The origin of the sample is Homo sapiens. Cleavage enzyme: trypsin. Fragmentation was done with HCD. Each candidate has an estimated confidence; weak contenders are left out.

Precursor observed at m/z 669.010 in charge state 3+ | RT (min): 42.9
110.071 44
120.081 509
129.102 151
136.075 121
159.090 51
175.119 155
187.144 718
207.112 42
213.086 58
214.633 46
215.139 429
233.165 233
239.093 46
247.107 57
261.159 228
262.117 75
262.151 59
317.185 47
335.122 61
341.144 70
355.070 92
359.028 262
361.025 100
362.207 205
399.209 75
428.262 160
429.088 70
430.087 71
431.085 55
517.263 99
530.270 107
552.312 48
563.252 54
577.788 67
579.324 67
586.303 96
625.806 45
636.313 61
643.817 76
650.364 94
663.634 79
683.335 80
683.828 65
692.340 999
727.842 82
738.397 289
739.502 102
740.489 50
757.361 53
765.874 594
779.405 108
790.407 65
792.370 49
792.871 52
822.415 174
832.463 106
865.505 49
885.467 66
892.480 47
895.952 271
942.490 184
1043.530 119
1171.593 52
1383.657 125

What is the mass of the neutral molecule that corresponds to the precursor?
2004.008 Da, found by subtracting 1.00728 from the m/z and multiplying the difference by 3.

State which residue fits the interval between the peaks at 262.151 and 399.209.
For a gap of 137.058, the match is histidine (H), with residue mass 137.059.

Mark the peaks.
y1+ +R (175.119) | y2+ +S (262.151) | y3+ +H (399.209) | y6+ +PNK (738.397) | y7+ +F (885.467) | y8+ +G (942.490) | y9+ +T (1043.530) | y10+ +Q (1171.593) | y10++ (586.303) | y11++ +N[Deamidated] (643.817) | y12++ +P (692.340) | y13++ +F (765.874) | y14++ +L (822.415) | y15++ +F (895.952) | b2+ +TL (215.139) | b3+ +F (362.207) | y10-NH3++ (577.788) | y12-H2O++ (683.335) | y12-NH3++ (683.828) | y13-NH3++ (757.361) | a2+ (187.144) | internal-PN[Deamidated] (213.086) | internal-LF-CO (233.165) | internal-LF (261.159) | internal-PN[Deamidated]Q (341.144) | immonium H (110.071) | immonium F (120.081)

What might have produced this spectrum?
TLFLFPN[Deamidated]QTGFPNKHSR (confidence 0.90)

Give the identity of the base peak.
m/z 692.340: y12++, the last 12 residues (PNQTGFPNKHSR), charge 2+.